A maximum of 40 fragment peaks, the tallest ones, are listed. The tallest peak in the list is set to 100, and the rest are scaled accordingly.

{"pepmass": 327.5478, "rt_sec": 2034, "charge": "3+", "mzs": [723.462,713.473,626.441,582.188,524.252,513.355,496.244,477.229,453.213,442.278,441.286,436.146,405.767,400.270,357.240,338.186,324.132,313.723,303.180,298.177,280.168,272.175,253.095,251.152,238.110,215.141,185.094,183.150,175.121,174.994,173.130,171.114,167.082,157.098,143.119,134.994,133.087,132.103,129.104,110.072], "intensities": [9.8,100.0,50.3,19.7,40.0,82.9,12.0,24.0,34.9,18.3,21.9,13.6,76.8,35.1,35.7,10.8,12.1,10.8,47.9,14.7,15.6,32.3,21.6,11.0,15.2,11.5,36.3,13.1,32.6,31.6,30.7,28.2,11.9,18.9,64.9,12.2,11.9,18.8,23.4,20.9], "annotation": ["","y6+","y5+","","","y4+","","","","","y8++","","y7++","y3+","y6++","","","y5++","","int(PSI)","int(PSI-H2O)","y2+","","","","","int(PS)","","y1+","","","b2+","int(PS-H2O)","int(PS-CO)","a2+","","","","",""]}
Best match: VAPSILKPR
ID confidence: 99%
Competing matches: nothing close
Mods: none | Precursor error: +3.8 ppm | Explained intensity: 59% | Bond coverage: 8 of 8 | Neutral mass: 979.622 Da | Order not shown by the fragments: none

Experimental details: Species sampled: Homo sapiens. Proteins were cut into peptides with trypsin. The data were collected using HCD fragmentation.